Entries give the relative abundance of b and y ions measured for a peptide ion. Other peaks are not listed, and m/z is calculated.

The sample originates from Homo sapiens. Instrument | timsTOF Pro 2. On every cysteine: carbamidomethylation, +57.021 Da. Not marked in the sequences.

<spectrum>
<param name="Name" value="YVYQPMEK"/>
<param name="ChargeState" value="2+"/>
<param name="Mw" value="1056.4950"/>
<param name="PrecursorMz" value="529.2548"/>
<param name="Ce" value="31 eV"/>
<mz_array>504.25 554.26 632.31 795.37 894.44</mz_array>
<intensity_array>521 398 496 976 1000</intensity_array>
<ann>"y4" "b4" "y5" "y6" "y7"</ann>
</spectrum>

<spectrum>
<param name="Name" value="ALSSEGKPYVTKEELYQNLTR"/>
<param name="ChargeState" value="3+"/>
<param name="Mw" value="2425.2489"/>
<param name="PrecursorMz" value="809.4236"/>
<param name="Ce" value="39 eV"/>
<mz_array>389.25 503.29 545.26 631.34 631.35 647.34 673.35 695.86 697.87 747.40 760.39 770.40 794.42 816.93 877.46 907.50 933.47 941.51 970.02 1032.54 1034.54 1036.54 1076.05 1078.06 1121.57 1133.58 1165.58 1394.73</mz_array>
<intensity_array>491 486 354 389 1000 806 354 480 491 583 406 303 600 846 691 389 360 389 411 126 503 411 274 360 520 297 251 51</intensity_array>
<ann>"y3" "y4" "b6" "b12^2" "y5" "y10^2" "b7" "b13^2" "y11^2" "y12^2" "b14^2" "b8" "y6" "b15^2" "y14^2" "y7" "b9" "y15^2" "y16^2" "b10" "y17^2" "y8" "b19^2" "y18^2" "y19^2" "b11" "y9" "y11"</ann>
</spectrum>

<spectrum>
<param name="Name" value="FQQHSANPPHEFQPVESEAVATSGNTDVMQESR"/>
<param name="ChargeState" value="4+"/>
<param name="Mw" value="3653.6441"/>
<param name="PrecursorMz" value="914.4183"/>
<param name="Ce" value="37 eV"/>
<mz_array>262.15 391.19 519.25 572.77 612.27 628.28 650.29 662.79 698.31 747.85 749.36 774.85 783.36 813.36 864.39 872.91 910.42 937.43 965.44 980.95 1045.47 1079.48 1080.99 1130.52 1136.50 1166.04 1223.53 1273.57 1324.58 1324.60 1395.62 1420.64 1453.65 1494.69 1503.19 1548.70 1694.77</mz_array>
<intensity_array>774 742 677 381 877 129 1000 761 839 819 303 478 465 387 277 562 800 645 426 562 749 478 690 749 858 484 406 310 277 264 174 258 568 58 426 206 58</intensity_array>
<ann>"y2" "y3" "y4" "b10^2" "y11^2" "b5" "y5" "y12^2" "y13^2" "y14^2" "y6" "b13^2" "y15^2" "b7" "y7" "b15^2" "b8" "b16^2" "y8" "b17^2" "b18^2" "y9" "b19^2" "b20^2" "y10" "b21^2" "y11" "b11" "y12" "y24^2" "y13" "b12" "b27^2" "y14" "b28^2" "b13" "y16"</ann>
</spectrum>

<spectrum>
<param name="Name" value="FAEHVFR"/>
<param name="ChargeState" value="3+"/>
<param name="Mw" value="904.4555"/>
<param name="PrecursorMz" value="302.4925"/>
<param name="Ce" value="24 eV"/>
<mz_array>279.66 322.19 366.18 379.70 421.26 485.21 558.31 687.36</mz_array>
<intensity_array>331 465 344 395 1000 261 812 525</intensity_array>
<ann>"y4^2" "y2" "b6^2" "y6^2" "y3" "b4" "y4" "y5"</ann>
</spectrum>